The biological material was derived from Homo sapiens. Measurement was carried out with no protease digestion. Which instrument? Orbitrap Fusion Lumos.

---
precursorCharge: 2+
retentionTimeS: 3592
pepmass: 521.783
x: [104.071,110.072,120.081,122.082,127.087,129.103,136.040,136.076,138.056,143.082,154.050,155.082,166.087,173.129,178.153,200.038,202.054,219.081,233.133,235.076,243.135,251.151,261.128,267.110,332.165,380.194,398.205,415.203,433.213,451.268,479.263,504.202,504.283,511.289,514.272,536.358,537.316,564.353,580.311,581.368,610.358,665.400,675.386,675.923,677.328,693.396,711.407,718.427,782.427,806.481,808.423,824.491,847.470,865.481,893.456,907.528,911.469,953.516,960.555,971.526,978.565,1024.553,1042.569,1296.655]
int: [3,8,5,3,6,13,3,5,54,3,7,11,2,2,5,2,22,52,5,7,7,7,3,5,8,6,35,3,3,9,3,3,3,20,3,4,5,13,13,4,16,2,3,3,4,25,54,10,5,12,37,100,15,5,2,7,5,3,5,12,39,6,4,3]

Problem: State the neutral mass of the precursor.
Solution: It comes to 1041.551 Da, via (m/z − 1.00728) × 2.

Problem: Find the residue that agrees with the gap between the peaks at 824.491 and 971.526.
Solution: With a residue mass of 147.035, methionine (M) with oxidation matches the gap of 147.035.

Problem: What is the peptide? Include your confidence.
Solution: {"AM(ox)LTVLHEI": "99%"}

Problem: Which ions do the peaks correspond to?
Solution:
824.49 y7
711.41 y6
219.08 b2
398.21 y3
693.40 y6-H2O
511.29 y4
610.36 y5
847.47 b8-CH4SO
806.48 y7-H2O
971.53 y8
155.08 b2-CH4SO
718.43 b7-CH4SO
451.27 int. TVLH
332.17 b3
110.07 H immonium
243.14 y2-H2O
907.53 y8-CH4SO
251.15 int. LH
380.19 y3-H2O
911.47 b8
782.43 b7
267.11 int. HE
233.13 int. M(ox)L-CO
581.37 b6-CH4SO
1042.57 prec
953.52 y8-H2O
479.26 int. VLHE
415.20 b4-H2O
433.21 b4
514.27 b5-H2O
261.13 int. M(ox)L
893.46 b8-H2O

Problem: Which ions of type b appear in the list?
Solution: b2, b3, b4, b7 and b8.